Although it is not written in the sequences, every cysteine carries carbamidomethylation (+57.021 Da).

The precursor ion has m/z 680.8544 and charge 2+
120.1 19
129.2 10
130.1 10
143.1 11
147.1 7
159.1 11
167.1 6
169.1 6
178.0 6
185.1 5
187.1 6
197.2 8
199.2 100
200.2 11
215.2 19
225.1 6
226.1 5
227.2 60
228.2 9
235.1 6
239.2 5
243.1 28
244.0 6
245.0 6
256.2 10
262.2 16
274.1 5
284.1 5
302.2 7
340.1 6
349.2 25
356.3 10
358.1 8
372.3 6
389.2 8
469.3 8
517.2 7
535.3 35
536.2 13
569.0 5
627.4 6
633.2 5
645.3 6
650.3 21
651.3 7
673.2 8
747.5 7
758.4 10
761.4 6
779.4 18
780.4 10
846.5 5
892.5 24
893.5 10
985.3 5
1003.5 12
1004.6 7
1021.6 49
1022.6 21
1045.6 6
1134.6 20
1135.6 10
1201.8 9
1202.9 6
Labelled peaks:
- 199.2: a2+
- 227.2: b2+
- 1021.6: y8+
- 535.3: y4+
- 349.2: y3+
- 892.5: y7+
- 1022.6: y8+ 13C
- 650.3: y5+
- 1134.6: y9+
- 779.4: y6+
- 262.2: y2+
- 536.2: y4+ 13C
- 1003.5: y8-H2O+
- 159.1: immonium W
- 129.2: y1-H2O+
- 893.5: y7+ 13C
- 1135.6: y9+ 13C
- 780.4: y6+ 13C
- 469.3: b4+
- 147.1: y1+
- 651.3: y5+ 13C
- 517.2: y4-H2O+
- 761.4: y6-H2O+
- 633.2: y5-NH3+
Leading candidate: LLIELEDWSDK
Posterior probability: 99%
Mods: none | Calculated monoisotopic mass: 1359.6922 Da | Intensity explained: 61% | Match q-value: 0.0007 | Precursor neutral mass: 1359.694 Da

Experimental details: The proteins had been digested by trypsin. Fragment ions were generated by HCD. The fragment scans are low resolution (about ±0.5 m/z).